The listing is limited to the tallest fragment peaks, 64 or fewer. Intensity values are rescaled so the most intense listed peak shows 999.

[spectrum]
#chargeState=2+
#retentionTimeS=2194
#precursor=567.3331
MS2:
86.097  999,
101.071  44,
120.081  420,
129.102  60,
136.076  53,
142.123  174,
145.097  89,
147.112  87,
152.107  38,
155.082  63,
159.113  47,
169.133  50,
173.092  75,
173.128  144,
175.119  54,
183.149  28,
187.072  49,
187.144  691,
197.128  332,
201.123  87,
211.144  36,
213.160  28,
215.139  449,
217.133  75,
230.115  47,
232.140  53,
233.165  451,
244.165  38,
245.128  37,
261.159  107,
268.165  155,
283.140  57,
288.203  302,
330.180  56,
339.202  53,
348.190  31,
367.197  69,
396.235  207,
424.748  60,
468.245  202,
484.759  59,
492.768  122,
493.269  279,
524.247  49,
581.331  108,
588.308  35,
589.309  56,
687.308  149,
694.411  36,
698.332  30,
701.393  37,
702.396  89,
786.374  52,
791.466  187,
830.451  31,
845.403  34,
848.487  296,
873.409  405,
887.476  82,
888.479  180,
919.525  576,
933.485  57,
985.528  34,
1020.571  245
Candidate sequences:
  ITAGPLITGYK	99%
Modified residues: none | Calculated monoisotopic mass: 1132.6492 Da | Backbone bonds with an ion: 9 of 10 | Observed mass: 1132.652 Da
Interpreted peaks:
147.112  y1
367.197  y3
468.245  y4
581.331  y5
694.411  y6
791.466  y7
396.235  y7²⁺
848.487  y8
424.748  y8²⁺
919.525  y9
1020.571  y10
215.139  b2
129.102  y1-H2O
197.128  b2-H2O
268.165  b3-H2O
187.144  a2
145.097  TA-CO internal
155.082  GP internal
173.092  TA internal
183.149  PL-CO internal
211.144  PL internal
230.115  TAG internal
339.202  AGPL internal
86.097  immonium L/I
136.076  immonium Y

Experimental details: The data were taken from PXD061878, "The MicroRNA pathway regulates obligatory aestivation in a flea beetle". Sample: Psylliodes chrysocephalus. The sample: material: whole body, adult females (pool of 4). For digestion, trypsin was used. Which instrument and fragmentation? Q Exactive and HCD.